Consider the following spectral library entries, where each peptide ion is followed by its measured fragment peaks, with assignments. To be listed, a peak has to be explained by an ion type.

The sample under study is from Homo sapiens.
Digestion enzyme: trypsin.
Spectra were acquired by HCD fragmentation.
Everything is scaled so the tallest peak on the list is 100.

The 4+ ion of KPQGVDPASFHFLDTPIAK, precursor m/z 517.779
BEGIN PEAKS
1041.580 [3] y9
904.513 [28] y8
779.900 [3] y14 2+
770.382 [5] b14 2+
757.448 [24] y7
722.384 [45] b7
713.383 [5] y13-H2O 2+
673.861 [36] y12 2+
644.361 [12] y6
638.340 [39] y11 2+
625.331 [100] b6
607.319 [5] b6-H2O
594.825 [6] y10 2+
540.256 [6] internal PASFH
529.335 [22] y5
521.290 [25] y9 2+
510.304 [31] b5
497.234 [13] internal PQGVD
481.927 [39] y13 3+
428.286 [21] y4
411.234 [17] b4
382.208 [5] internal PQGV
372.167 [6] internal SFH
354.214 [14] b3
337.187 [3] b3-NH3
272.125 [4] internal GVD
226.155 [16] b2
218.150 [16] y2
199.108 [4] internal TP
147.113 [6] y1
130.087 [4] y1-NH3
129.102 [23] y1-H2O
120.081 [21] immonium F
110.072 [22] immonium H
END PEAKS
Probability correct: 0.99

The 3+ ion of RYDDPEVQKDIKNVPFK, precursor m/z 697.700
BEGIN PEAKS
1088.646 [4] y9
1003.453 [6] b8
960.554 [11] y8
875.394 [10] b7
845.525 [6] y7
776.319 [23] b6
732.438 [4] y6
623.791 [4] b10 2+
604.344 [5] y5
550.227 [100] b4
533.202 [5] b4-NH3
490.297 [5] y4
435.199 [22] b3
391.234 [34] y3
388.666 [3] b6 2+
294.181 [4] y2
245.127 [6] internal PF
227.102 [3] internal PE
217.133 [6] internal PF-CO
147.113 [11] y1
136.076 [4] immonium Y
130.086 [7] y1-NH3
129.102 [23] y1-H2O
120.081 [4] immonium F
END PEAKS
Probability correct: 0.99

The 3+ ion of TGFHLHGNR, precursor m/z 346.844
BEGIN PEAKS
733.384 [12] y6
596.325 [83] y5
579.295 [3] y5-NH3
483.241 [100] y4
469.240 [50] y8 2+
466.217 [4] y4-NH3
455.238 [11] internal GFHL
440.729 [19] y7 2+
367.195 [57] y6 2+
342.156 [39] internal GFH
340.840 [5] p-H2O 3+
313.496 [4] y8 3+ isotope
313.164 [4] y8 3+
298.665 [9] y5 2+
242.124 [15] y4 2+
175.118 [18] y1
159.076 [11] b2
131.081 [17] a2
120.081 [31] immonium F
110.071 [61] immonium H
END PEAKS
Probability correct: 0.99

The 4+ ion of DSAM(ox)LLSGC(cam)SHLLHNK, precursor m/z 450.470
BEGIN PEAKS
848.476 [12] y7
761.443 [11] y6
633.323 [10] y11 2+
576.783 [100] y10 2+
568.274 [17] y10-NH3 2+
567.779 [12] y10-H2O 2+
534.218 [23] b5
533.265 [27] y9 2+
511.300 [15] y4
506.226 [11] a5
504.758 [11] y8 2+
424.744 [9] y7 2+
421.139 [72] b4
403.128 [16] b4-H2O
398.215 [23] y3
274.104 [36] b3
261.156 [42] y2
256.093 [33] b3-H2O
251.151 [9] internal HL
244.129 [10] y2-NH3
219.080 [14] internal AM(ox)
203.067 [9] b2
201.123 [11] internal LS
185.056 [13] b2-H2O
175.072 [23] a2
147.113 [41] y1
133.043 [15] immonium C(cam)
130.086 [24] y1-NH3
129.102 [57] y1-H2O
110.072 [28] immonium H
END PEAKS
Probability correct: 0.99

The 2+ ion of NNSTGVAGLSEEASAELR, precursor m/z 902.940
BEGIN PEAKS
1576.773 [7] y16
1489.754 [7] y15
1232.621 [100] y12
1161.577 [99] y11
1104.548 [17] y10
991.470 [93] y9
796.399 [8] b9-H2O
775.392 [22] y7
646.351 [19] y6
644.300 [9] b7
575.316 [24] y5
573.264 [11] b6
556.237 [31] b6-NH3
488.284 [9] y4
417.246 [12] y3
399.161 [10] b4-H2O
288.204 [23] y2
229.094 [28] b2
175.119 [4] y1
END PEAKS
Probability correct: 0.99